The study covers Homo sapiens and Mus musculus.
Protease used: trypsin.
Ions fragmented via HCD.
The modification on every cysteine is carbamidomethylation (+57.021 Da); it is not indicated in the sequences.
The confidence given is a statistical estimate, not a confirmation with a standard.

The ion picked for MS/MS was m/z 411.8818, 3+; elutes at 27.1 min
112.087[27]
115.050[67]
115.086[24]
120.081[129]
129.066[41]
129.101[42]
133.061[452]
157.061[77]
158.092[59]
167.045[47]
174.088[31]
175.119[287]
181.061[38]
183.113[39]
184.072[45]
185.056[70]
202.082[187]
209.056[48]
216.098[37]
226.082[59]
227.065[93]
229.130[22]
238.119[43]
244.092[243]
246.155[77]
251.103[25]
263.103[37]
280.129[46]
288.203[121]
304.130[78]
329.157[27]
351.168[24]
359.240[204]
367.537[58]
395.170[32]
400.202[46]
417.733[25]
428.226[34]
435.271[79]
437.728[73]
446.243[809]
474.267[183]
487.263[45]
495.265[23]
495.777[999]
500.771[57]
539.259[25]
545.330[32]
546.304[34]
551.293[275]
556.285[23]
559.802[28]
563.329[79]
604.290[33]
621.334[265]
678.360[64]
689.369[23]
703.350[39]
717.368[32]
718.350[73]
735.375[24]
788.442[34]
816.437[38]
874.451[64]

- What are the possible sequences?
  1) DQVGRDQFLR: 0.99

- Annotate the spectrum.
  495.78 y8^2+, 446.24 y7^2+, 175.12 y1, 551.29 y9-NH3^2+, 244.09 b2, 120.08 Imm-F, 288.20 y2, 227.07 b2-NH3, 563.33 y4, 435.27 y3, 437.73 y7-NH3^2+, 874.45 y7-NH3, 678.36 y5, 226.08 b2-H2O, 158.09 y1-NH3, 487.26 y8-NH3^2+, 216.10 a2, 428.23 internal VGRD, 546.30 y4-NH3, 559.80 y9^2+, 329.16 internal GRD, 112.09 Imm-R-NH3, 417.73 y6^2+, 539.26 b5-NH3, 556.29 b5

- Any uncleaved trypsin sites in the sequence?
  missed=1; after R5.

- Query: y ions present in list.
  y1, y2, y3, y4, y5, y6, y7, y8 and y9.

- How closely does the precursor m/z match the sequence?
  The computed m/z is 411.8827; the error is therefore -2.1 ppm.